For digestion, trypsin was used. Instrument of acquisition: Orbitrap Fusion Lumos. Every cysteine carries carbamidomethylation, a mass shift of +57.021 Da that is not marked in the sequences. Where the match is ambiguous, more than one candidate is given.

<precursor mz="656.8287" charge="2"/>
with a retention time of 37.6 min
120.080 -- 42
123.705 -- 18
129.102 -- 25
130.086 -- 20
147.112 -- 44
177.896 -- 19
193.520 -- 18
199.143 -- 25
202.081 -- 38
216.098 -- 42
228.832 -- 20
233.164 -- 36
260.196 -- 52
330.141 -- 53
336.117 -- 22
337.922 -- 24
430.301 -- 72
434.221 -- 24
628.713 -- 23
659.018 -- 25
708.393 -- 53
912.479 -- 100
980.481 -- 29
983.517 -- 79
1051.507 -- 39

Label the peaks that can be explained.
147.112 is y1 | 260.196 is y2 | 430.301 is y4 | 708.393 is y6 | 912.479 is y8 | 983.517 is y9 | 202.081 is b2 | 330.141 is b3 | 129.102 is y1-H2O | 130.086 is y1-NH3 | 216.098 is SQ internal | 336.117 is YDG internal | 120.080 is immonium F

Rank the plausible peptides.
NSQAGFYDGILK
Chance of being right: 99%

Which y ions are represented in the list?
y1, y2, y4, y6, y8 and y9.

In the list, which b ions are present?
b2 and b3.

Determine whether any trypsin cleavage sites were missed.
No, none.

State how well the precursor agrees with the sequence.
The calculated m/z equals 656.8302; accordingly, the error equals -2.3 ppm.